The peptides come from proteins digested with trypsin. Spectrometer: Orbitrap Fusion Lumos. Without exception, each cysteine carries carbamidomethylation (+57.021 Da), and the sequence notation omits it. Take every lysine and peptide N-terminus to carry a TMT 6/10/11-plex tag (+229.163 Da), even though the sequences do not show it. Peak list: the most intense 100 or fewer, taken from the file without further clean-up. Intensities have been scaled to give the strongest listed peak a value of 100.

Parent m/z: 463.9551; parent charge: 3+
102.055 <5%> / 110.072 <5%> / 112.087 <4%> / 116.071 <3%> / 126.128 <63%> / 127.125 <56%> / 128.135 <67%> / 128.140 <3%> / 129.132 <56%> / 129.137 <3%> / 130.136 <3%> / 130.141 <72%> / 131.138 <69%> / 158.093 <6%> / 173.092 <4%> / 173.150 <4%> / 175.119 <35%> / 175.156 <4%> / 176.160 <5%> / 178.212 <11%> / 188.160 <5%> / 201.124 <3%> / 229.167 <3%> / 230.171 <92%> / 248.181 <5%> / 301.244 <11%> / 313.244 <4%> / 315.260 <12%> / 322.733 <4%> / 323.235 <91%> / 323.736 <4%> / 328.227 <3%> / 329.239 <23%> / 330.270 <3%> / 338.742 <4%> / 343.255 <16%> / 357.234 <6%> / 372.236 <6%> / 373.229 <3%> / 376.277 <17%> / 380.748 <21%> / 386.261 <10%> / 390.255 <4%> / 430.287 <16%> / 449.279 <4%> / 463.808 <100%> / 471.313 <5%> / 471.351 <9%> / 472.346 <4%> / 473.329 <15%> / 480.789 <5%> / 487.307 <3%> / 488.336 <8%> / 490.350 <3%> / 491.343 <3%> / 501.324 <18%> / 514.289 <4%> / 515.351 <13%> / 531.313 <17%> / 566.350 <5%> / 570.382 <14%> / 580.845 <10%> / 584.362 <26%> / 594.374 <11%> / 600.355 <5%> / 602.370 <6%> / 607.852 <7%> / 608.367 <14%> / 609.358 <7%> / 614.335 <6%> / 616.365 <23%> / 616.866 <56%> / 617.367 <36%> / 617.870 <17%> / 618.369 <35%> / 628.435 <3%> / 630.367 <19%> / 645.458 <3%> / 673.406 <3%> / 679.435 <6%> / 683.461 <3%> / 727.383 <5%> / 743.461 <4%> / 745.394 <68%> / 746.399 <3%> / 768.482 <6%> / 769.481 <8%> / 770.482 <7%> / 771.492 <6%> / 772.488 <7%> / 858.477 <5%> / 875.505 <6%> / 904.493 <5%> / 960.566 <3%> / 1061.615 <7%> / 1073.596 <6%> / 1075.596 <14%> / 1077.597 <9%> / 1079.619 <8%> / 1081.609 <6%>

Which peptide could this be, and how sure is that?
VTAEDLKR 99%

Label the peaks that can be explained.
175.12 y1, 645.46 y3, 323.24 y3²⁺, 380.75 y4²⁺, 960.57 y6, 480.79 y6²⁺, 1061.62 y7, 531.31 y7²⁺, 329.24 b1, 430.29 b2, 501.32 b3, 630.37 b4, 745.39 b5, 858.48 b6, 608.37 b7²⁺, 158.09 y1-NH3, 515.35 y2-NH3, 628.44 y3-NH3, 743.46 y4-NH3, 372.24 y4-NH3²⁺, 727.38 b5-H2O, 301.24 a1, 473.33 a3, 602.37 a4, 173.09 internal TA, 471.35 internal LK, 102.06 imm E, 112.09 imm R-NH3, 230.17 intact tag, 126.13 tag reporter, 127.13 tag reporter, 128.14 tag reporter, 128.14 tag reporter, 129.13 tag reporter, 129.14 tag reporter, 130.14 tag reporter, 130.14 tag reporter, 131.14 tag reporter, 323.74 y3²⁺ iso1, 746.40 b5 iso1